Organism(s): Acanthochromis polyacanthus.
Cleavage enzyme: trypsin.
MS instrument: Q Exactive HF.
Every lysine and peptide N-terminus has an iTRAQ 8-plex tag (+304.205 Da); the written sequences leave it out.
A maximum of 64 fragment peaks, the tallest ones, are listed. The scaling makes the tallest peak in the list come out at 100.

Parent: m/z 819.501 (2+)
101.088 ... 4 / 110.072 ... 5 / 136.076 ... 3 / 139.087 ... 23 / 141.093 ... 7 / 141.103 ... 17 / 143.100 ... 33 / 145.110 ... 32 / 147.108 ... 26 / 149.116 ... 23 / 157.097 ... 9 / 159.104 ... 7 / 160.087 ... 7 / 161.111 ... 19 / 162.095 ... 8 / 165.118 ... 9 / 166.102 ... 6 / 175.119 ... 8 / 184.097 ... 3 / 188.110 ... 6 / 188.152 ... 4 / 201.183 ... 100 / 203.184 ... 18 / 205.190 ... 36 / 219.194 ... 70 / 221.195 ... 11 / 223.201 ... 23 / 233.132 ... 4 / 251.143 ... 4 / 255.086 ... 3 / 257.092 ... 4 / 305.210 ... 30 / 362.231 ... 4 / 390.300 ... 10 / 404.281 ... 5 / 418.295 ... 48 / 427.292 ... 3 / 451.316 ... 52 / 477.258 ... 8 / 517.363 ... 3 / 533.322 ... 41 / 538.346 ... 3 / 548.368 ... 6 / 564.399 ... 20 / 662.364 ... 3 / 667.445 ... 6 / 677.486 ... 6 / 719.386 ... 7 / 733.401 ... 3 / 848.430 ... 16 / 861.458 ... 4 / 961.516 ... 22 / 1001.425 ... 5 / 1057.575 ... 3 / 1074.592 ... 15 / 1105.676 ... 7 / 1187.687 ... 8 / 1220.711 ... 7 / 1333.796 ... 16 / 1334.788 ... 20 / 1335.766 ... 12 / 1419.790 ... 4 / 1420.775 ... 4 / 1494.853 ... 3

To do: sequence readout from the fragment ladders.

The precursor ion (m/z 819.501, charge 2+) has a neutral mass of 1636.987 Da.

The y ions, taken from the C-terminus, build up from water plus a proton (19.018):
y1 451.316: +432.298 = K(+304.21)
y2 564.399: +113.083 = L/I
y3 677.486: +113.087 = L/I
y? 1105.676: +428.190 = a gap that this step does not resolve
y? 1220.711: +115.035 = D
Whole peptide (MH+) minus the last y ion: 417.28 = L/I with the terminal +304.21

b ladder, starting at 1.007 for a proton, read from the N-terminus:
b1 418.295: +417.288 = L/I with the terminal +304.21
b2 533.322: +115.027 = D
b? 719.386: +186.064 = perhaps W, or A + D, or E + G (order unknown)
b? 848.430: +129.044 = E
b? 961.516: +113.086 = L/I
b? 1074.592: +113.076 = L/I
b? 1187.687: +113.095 = L/I
Gap between the last b ion and the whole peptide (MH+, less water): 432.30 = K(+304.21)

Putting the steps together: LD<186.064>ELLLK. This is not a full sequence. L stands for leucine or isoleucine, which have the same mass.

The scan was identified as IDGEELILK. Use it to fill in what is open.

186.064 Da is GE, whose residues add up to 186.064.
Whole peptide: calculated 1636.986 Da, measured 1636.987.

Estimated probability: 99%
Labelled peaks: y1 (451.316), b1 (418.295), b2 (533.322), intact tag (305.210), b6 (961.516), y2 (564.399), b5 (848.430), b7 (1074.592), a1 (390.300), b8 (1187.687), y8 (1220.711), b4 (719.386), y7 (1105.676), y3 (677.486)